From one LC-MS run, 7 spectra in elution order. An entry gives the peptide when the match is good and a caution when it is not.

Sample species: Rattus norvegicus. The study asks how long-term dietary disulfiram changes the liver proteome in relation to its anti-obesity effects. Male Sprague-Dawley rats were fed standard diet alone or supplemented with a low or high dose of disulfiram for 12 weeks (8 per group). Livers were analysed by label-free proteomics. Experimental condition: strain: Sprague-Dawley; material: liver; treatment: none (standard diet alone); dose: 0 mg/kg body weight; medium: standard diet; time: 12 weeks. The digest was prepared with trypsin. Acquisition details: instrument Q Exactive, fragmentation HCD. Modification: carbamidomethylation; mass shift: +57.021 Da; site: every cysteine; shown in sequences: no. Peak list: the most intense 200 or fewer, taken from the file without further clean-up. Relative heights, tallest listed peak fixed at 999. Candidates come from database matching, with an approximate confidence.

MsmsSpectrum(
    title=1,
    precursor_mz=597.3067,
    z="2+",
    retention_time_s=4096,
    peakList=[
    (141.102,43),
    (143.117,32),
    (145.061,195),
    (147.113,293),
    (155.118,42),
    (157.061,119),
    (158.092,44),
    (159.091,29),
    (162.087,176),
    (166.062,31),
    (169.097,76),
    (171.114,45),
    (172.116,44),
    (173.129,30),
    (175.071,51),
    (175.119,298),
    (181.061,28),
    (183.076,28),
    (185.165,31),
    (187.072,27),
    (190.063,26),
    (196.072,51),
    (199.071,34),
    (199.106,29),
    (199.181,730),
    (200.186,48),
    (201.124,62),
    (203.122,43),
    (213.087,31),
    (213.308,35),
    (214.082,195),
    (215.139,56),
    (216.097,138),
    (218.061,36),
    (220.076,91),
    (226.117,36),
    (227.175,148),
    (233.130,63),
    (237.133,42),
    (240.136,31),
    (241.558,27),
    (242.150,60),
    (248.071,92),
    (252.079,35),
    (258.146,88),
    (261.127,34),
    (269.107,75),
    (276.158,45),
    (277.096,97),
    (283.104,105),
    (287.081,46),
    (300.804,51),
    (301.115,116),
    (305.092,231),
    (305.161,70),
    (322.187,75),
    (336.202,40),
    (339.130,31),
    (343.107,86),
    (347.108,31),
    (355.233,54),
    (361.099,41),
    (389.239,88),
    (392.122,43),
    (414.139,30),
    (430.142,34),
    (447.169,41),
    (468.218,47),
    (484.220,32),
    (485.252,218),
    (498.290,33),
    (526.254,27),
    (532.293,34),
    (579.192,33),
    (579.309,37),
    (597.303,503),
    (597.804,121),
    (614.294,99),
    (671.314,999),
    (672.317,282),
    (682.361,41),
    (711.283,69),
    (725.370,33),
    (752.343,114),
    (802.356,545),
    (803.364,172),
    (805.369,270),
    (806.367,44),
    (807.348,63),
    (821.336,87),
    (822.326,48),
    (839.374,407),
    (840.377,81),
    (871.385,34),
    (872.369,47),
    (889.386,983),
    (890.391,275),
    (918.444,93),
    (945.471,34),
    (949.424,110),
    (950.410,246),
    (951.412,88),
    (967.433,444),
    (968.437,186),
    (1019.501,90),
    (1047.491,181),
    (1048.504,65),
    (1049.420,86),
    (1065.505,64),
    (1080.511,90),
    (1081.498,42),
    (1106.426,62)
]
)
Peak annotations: y1 at 147.113 | a2 at 199.181 | a2 isotope at 200.186 | b2 at 227.175 | y2-H2O at 258.146 | y2 at 276.158 | b3 at 355.233 | y3 at 389.239 | y8++ at 484.220 | prec++ at 597.303 | prec++ isotope at 597.804 | y6 at 752.343 | b7 at 805.369 | b7 isotope at 806.367 | y7 at 839.374 | y7 isotope at 840.377 | y8-H2O at 949.424 | y8-NH3 at 950.410 | y8-NH3 isotope at 951.412 | y8 at 967.433 | y8 isotope at 968.437 | a9 at 1019.501 | b9 at 1047.491 | y9 at 1080.511
Peptide: LIQSPEDLEK, carrying a sodium ion in place of a proton (+21.982 Da) at an undetermined site
How sure: strong

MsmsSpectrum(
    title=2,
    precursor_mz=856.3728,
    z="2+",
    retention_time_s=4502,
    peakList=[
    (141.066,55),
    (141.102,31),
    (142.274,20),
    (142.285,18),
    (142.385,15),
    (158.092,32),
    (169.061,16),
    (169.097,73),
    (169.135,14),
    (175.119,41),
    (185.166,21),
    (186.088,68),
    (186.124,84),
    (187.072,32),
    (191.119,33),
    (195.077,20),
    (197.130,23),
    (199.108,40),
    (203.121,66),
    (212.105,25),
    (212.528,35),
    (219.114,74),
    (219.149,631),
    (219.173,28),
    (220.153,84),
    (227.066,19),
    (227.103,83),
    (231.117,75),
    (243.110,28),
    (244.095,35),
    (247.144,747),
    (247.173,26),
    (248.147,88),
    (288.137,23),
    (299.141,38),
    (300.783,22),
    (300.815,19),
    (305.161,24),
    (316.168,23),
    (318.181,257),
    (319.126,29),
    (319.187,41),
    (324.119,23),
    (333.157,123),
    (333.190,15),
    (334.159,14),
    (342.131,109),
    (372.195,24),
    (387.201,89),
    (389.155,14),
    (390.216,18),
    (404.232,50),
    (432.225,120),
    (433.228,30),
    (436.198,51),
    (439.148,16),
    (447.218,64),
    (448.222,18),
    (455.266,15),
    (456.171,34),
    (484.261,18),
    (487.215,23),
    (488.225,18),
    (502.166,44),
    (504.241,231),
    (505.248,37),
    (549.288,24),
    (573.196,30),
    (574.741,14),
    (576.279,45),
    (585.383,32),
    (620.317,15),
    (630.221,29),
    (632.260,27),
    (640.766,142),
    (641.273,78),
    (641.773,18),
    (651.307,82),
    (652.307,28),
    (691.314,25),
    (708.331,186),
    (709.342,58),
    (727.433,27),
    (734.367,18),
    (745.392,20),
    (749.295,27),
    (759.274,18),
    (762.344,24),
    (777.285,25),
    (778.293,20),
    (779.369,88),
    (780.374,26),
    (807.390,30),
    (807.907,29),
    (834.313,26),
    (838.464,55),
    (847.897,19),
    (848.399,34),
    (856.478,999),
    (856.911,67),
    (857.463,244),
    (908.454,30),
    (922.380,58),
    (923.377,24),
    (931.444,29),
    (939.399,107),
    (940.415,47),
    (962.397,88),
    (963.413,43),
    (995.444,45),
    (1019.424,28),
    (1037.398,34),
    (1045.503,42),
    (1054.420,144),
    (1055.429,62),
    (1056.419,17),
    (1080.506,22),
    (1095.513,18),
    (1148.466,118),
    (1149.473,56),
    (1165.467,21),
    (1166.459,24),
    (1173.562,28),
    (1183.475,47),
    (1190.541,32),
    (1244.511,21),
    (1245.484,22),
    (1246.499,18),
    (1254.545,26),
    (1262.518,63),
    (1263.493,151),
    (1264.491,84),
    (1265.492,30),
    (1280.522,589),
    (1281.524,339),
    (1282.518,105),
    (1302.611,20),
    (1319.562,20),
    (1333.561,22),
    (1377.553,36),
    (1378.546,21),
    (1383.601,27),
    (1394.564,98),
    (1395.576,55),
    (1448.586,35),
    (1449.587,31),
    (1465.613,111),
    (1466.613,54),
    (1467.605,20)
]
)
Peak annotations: internal AN-CO at 158.092 | internal GE-H2O at 169.061 | internal AN at 186.088 | internal GK at 186.124 | internal GE at 187.072 | internal FA-CO at 191.119 | internal PE-CO at 199.108 | internal FA at 219.114 | a2 at 219.149 | a2 isotope at 220.153 | internal PE at 227.103 | y2-H2O at 244.095 | b2 at 247.144 | b2 isotope at 248.147 | b3 at 318.181 | y3 at 319.126 | b3 isotope at 319.187 | internal PED-H2O at 324.119 | internal FAN at 333.157 | internal FGK at 333.190 | internal FAN isotope at 334.159 | internal PED at 342.131 | internal GFGK at 390.216 | a4 at 404.232 | b4 at 432.225 | b4 isotope at 433.228 | y4 at 447.218 | y4 isotope at 448.222 | internal NPED at 456.171 | y5-NH3 at 487.215 | y5 at 504.241 | y5 isotope at 505.248 | internal PEDCA at 573.196 | internal PEDCAG at 630.221 | y12++ at 640.766 | y12++ isotope at 641.273 | y12++ 2nd isotope at 641.773 | y6 at 651.307 | y6 isotope at 652.307 | y7 at 708.331 | y8-NH3 at 762.344 | y8 at 779.369 | y8 isotope at 780.374 | y9-NH3 at 922.380 | y9-NH3 isotope at 923.377 | y9 at 939.399 | y10-NH3 at 1037.398 | y10 at 1054.420 | y10 isotope at 1055.429 | y11-H2O at 1165.467 | y11 at 1183.475 | y12-H2O at 1262.518 | y12-NH3 at 1263.493 | y12-NH3 isotope at 1264.491 | y12-NH3 2nd isotope at 1265.492 | y12 at 1280.522 | y12 isotope at 1281.524 | y12 2nd isotope at 1282.518 | y13 at 1394.564 | y13 isotope at 1395.576 | y14-NH3 at 1448.586 | y14-NH3 isotope at 1449.587 | y14 at 1465.613 | y14 isotope at 1466.613 | y14 2nd isotope at 1467.605
Peptide: VFANPEDCAGFGKGEN
How sure: very strong
Formula: C73H106N20O26S | Stretches of unproven order: V1-F2, G14-N16

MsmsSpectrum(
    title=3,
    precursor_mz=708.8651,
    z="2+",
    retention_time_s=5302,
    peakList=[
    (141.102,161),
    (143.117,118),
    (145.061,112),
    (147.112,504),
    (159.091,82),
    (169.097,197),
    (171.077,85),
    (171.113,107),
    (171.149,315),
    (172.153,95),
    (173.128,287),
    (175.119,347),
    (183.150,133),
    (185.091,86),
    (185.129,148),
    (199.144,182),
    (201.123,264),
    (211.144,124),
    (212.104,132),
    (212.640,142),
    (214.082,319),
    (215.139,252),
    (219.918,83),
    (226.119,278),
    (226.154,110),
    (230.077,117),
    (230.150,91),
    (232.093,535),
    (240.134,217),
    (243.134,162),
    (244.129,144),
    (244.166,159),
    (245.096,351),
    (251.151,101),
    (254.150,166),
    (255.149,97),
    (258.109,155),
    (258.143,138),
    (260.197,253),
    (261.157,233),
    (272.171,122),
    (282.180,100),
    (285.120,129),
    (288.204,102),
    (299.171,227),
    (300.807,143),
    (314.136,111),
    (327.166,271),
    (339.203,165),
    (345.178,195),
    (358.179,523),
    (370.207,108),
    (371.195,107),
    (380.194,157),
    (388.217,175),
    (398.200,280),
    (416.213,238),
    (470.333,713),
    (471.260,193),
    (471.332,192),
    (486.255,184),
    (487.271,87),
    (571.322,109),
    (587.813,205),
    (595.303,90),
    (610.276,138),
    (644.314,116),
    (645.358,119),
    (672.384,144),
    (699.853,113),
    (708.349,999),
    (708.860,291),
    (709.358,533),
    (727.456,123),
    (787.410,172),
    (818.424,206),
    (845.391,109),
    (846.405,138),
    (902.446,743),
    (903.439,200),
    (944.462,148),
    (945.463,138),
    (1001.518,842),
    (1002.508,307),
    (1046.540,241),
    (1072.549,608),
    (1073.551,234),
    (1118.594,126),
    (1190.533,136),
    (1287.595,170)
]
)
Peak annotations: b2 at 145.061 | y1 at 147.112 | b3-H2O at 214.082 | b3 at 232.093 | internal GSL-H2O at 240.134 | internal GSL at 258.143 | y2 at 260.197 | b4-H2O at 327.166 | b4 at 345.178 | a5 at 388.217 | b5-H2O at 398.200 | b5 at 416.213 | y4 at 470.333 | y4 isotope at 471.332 | y6 at 672.384 | prec-H2O++ at 699.853 | prec++ at 708.860 | y7 at 787.410 | y8 at 902.446 | y9 at 1001.518 | y10 at 1072.549 | y10 isotope at 1073.551
Peptide: SGSLAVDN[+0.9840]SDPILK
How sure: very strong
Formula: C60H101N15O24 | Stretches of unproven order: S1-G2, S9-D10, P11-I12

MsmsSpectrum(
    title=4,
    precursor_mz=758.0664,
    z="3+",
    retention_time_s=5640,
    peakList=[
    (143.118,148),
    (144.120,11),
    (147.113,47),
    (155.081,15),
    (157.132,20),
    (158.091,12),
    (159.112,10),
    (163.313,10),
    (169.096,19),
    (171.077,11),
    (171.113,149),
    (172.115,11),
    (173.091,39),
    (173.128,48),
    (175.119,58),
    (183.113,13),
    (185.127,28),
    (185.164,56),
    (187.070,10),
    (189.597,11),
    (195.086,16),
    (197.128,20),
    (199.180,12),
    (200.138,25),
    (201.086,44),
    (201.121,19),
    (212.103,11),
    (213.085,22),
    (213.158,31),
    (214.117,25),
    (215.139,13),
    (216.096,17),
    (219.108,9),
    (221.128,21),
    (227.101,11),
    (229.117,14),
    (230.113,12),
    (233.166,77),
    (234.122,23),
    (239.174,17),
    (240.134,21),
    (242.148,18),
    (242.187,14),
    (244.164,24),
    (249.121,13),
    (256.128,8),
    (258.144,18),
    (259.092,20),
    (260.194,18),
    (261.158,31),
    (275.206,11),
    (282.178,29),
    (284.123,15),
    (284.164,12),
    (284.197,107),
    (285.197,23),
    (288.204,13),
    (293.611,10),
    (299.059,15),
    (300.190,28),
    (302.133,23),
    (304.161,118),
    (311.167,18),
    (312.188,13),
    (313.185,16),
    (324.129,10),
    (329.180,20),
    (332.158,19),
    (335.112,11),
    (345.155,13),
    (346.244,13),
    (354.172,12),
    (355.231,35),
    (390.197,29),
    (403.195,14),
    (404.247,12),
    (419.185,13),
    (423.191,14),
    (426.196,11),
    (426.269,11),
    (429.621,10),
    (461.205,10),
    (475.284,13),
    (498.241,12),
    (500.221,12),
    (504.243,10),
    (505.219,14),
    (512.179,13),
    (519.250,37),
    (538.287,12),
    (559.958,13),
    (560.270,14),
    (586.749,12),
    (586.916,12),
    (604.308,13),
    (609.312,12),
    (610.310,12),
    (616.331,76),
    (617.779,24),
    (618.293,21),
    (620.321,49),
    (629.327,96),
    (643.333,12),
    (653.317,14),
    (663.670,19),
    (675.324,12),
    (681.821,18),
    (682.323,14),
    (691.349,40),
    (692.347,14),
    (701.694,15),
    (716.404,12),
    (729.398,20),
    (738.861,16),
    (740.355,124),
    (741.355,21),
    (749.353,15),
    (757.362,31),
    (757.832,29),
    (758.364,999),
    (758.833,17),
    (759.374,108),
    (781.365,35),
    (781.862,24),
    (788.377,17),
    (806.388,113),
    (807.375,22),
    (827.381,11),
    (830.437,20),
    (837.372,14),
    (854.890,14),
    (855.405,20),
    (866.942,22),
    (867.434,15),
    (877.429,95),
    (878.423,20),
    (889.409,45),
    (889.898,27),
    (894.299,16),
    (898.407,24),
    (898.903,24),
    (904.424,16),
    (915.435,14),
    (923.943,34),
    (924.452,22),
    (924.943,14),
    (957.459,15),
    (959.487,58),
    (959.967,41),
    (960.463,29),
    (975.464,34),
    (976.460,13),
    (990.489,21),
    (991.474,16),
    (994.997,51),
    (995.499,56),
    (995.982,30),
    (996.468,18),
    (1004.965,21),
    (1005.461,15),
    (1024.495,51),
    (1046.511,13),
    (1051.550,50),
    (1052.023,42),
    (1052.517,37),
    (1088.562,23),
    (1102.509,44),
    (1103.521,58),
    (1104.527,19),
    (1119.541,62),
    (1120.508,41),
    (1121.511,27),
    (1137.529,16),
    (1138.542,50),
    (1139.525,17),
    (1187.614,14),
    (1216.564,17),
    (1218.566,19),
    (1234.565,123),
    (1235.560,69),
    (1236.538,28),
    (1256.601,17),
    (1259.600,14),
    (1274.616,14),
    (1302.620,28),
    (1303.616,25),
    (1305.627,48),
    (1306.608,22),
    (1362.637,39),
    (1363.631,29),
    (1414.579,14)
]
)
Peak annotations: a2 at 143.118 | a2 isotope at 144.120 | y1-NH3 at 158.091 | b2 at 171.113 | b2 isotope at 172.115 | y1 at 175.119 | internal GGT at 216.096 | internal GSI-H2O at 240.134 | internal GSI at 258.144 | b3 at 284.197 | b3 isotope at 285.197 | y2 at 288.204 | b4 at 355.231 | b5 at 426.269 | y10++ at 560.270 | y11++ at 617.779 | y5 at 620.321 | y19+++ at 663.670 | y12++ at 681.821 | y12++ isotope at 682.323 | y6-NH3 at 740.355 | y6-NH3 isotope at 741.355 | y16++ at 866.942 | y17-NH3++ at 915.435 | y18++ at 959.487 | y19++ at 994.997 | y19++ isotope at 995.499 | y20++ at 1051.550 | y10-NH3 at 1102.509 | y10-NH3 isotope at 1103.521 | y10-NH3 2nd isotope at 1104.527 | y10 at 1119.541 | y11-H2O at 1216.564 | y11 at 1234.565 | y11 isotope at 1235.560 | y12 at 1362.637 | y12 isotope at 1363.631
Peptide: AVLAANGSILKN[+0.9840]GGTFHTCALR
How sure: strong
Formula: C98H162N30O30S | Stretches of unproven order: A1-V2, G7-L10, G13-H17, T18-A20

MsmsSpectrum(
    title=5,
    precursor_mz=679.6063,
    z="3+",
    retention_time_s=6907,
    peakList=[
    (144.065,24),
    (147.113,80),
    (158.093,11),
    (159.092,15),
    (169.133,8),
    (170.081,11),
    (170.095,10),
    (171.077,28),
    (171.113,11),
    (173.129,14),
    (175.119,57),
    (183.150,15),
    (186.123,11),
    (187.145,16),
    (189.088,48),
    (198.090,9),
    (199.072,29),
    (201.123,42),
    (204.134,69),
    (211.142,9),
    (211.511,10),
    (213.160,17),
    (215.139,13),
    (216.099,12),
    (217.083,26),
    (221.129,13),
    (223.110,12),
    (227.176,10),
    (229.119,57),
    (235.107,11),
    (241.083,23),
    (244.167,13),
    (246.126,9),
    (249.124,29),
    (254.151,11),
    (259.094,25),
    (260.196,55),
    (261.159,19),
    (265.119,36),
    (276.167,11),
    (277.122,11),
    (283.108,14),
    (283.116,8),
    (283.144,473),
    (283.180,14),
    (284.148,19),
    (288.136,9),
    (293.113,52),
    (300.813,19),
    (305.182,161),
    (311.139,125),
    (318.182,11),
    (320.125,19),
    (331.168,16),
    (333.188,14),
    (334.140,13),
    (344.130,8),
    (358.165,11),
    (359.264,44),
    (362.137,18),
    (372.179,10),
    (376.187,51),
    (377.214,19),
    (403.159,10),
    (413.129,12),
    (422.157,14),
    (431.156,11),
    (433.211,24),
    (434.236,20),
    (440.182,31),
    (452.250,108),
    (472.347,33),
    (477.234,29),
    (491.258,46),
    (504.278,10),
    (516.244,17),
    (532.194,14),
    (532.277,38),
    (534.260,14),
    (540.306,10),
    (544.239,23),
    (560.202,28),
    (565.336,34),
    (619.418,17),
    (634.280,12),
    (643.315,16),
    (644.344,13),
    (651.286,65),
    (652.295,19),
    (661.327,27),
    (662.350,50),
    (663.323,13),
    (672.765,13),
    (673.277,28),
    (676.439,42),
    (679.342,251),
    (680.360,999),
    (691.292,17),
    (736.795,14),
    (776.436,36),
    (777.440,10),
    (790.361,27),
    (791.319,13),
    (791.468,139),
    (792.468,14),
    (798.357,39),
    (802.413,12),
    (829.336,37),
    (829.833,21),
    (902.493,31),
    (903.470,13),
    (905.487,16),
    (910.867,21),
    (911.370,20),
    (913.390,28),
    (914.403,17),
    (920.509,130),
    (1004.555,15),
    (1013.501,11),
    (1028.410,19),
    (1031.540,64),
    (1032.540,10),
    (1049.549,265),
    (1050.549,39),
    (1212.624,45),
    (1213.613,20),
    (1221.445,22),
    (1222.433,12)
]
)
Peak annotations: y1-NH3 at 158.093 | y1 at 175.119 | a2 at 189.088 | b2-H2O at 199.072 | b2 at 217.083 | y2 at 276.167 | b3-H2O at 362.137 | y3 at 377.214 | y4 at 491.258 | y5 at 651.286 | y5 isotope at 652.295 | y10++ at 672.765 | y11++ at 736.795 | y6 at 798.357 | y13++ at 829.336 | y13++ isotope at 829.833 | y14++ at 910.867 | y14++ isotope at 911.370 | y7 at 913.390 | b10-H2O at 1221.445 | b10-NH3 at 1222.433
Peptide: ESYGQQFFDDFCNTTR plus a sodium ion in place of a proton (+21.982 Da), site not determined
How sure: weak

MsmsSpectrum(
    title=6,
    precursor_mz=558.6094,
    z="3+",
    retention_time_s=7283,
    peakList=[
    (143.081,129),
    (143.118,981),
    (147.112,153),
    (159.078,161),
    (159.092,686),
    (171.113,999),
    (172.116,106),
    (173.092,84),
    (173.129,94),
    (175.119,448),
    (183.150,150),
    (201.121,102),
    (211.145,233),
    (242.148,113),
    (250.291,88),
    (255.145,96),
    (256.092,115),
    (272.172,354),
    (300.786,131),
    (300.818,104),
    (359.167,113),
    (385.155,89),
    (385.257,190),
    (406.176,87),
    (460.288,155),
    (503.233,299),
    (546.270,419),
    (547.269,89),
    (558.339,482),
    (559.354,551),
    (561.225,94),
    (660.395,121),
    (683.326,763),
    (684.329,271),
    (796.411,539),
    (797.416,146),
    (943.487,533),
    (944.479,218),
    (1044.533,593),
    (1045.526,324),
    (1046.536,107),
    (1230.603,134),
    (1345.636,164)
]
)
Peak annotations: none made
Peptide: unidentified

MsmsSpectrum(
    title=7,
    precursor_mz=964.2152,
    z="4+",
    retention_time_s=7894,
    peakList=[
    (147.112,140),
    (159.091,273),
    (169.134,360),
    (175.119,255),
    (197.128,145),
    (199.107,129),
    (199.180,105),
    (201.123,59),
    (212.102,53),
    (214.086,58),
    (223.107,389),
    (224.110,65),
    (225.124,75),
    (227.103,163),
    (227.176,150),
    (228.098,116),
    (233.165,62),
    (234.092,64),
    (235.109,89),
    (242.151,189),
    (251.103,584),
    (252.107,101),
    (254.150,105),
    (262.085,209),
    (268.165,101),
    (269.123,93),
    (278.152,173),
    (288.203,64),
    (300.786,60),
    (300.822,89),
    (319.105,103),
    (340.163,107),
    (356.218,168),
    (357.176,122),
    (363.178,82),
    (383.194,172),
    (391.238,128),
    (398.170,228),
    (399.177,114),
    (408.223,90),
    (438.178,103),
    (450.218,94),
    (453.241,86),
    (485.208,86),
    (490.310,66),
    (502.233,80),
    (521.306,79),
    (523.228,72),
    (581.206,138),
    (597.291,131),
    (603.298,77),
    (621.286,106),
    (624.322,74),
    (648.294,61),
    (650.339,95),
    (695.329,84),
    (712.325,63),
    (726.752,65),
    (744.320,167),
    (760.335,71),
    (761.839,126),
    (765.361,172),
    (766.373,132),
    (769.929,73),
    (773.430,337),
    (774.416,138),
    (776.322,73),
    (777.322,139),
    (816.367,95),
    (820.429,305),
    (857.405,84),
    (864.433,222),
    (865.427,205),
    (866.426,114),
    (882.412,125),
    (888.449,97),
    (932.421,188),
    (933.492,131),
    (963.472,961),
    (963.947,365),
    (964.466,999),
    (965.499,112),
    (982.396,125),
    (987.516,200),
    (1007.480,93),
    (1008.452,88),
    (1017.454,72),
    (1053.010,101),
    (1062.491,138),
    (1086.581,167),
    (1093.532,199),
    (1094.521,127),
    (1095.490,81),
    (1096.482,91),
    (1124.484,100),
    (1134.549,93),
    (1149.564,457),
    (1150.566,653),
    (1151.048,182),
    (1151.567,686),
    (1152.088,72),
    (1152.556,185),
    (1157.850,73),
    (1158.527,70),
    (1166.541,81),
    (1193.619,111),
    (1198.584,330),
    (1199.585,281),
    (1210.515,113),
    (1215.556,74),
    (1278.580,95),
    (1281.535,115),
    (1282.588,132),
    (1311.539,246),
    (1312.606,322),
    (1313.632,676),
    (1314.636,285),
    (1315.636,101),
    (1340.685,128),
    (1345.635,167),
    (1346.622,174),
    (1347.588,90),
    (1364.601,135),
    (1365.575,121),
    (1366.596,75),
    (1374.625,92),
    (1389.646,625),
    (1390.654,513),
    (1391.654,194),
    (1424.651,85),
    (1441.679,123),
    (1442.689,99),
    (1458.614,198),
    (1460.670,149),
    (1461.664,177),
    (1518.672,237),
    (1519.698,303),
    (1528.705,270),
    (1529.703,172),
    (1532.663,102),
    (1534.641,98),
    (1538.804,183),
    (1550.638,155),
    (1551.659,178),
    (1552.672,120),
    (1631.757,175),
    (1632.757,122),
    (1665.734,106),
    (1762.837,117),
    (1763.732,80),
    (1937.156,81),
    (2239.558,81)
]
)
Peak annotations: imm W at 159.091 | y1 at 175.119 | b2-NH3 at 225.124 | b2 at 242.151 | b3 at 357.176 | b4-H2O at 502.233 | y5 at 603.298 | y12++ at 695.329 | b8 at 932.421 | y19++ at 1053.010 | y9 at 1062.491 | y20-H2O++ at 1093.532 | y21++ at 1151.048 | b21-NH3++ at 1158.527 | b12-NH3 at 1347.588 | b12 at 1364.601 | y12 at 1389.646 | y12 isotope at 1390.654 | y12 2nd isotope at 1391.654 | y13 at 1518.672 | b13-H2O at 1532.663 | y14 at 1631.757 | y14 isotope at 1632.757 | y15 at 1762.837
Peptide: LQDYGFHAPTM[+15.9949]SWPVAGTLMIEPTESEDKAELDR picked at isotope +3
How sure: moderate